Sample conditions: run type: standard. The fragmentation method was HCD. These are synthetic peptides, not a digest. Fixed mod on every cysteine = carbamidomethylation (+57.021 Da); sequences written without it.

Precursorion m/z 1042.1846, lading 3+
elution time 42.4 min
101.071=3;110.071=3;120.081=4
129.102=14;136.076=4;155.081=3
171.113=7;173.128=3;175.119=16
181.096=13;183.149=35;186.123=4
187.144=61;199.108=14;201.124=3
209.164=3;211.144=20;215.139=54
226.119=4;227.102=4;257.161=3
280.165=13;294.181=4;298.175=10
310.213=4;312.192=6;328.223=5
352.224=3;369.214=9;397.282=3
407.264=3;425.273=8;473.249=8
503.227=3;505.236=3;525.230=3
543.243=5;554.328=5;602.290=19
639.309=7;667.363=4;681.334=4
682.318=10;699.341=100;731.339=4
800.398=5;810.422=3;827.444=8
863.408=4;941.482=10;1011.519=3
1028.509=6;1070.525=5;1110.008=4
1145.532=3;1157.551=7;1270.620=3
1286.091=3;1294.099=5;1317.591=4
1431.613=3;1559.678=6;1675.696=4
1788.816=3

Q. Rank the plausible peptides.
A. TLLPIPTVAGKMDLDQNCSENKPPSNER
Probability: 99%

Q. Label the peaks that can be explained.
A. y1+ 175.12; y4+ 505.24; y5+ 602.29; y6+ 699.34; y7+ 827.44; y8+ 941.48; y9+ 1070.53; y10+ 1157.55; y11+ 1317.59; y12+ 1431.61; y13+ 1559.68; y19++ 1110.01; y23++ 1294.10; b2+ 215.14; b3+ 328.22; b4+ 425.27; y6-H2O+ 681.33; y6-NH3+ 682.32; b3-H2O+ 310.21; b4-H2O+ 407.26; a2+ 187.14; a4+ 397.28; internal VA 171.11; internal TV-CO 173.13; internal PT-H2O 181.10; internal LP-CO 183.15; internal GK 186.12; internal PT 199.11; internal TV 201.12; internal LP 211.14; internal AGK 257.16; internal PTV-H2O 280.17; internal IPT-H2O 294.18; internal PTV 298.18; internal IPT 312.19; internal PTVA 369.21; internal PPSNE 525.23; internal PTVAGK 554.33; imm. Q 101.07

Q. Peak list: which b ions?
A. b2, b3 and b4.